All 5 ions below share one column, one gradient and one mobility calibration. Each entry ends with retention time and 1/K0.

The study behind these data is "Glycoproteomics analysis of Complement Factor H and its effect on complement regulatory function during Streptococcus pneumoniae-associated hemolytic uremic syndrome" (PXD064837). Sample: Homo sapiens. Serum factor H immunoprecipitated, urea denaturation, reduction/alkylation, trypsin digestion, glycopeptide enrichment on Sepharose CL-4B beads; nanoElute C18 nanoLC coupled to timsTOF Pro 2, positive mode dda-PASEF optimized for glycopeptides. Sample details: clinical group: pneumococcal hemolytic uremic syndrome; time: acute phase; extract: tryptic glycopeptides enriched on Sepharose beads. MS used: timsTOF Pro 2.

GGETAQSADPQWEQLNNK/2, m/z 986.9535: 9.6 min, 1/K0 1.153
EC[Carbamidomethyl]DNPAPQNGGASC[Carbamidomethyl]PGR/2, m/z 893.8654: 4.8 min, 1/K0 1.060
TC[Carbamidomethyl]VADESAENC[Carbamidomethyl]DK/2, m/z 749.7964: 4.4 min, 1/K0 0.974
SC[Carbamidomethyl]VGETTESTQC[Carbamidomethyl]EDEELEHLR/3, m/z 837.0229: 10.6 min, 1/K0 1.006
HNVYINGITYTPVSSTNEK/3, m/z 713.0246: 11.5 min, 1/K0 0.921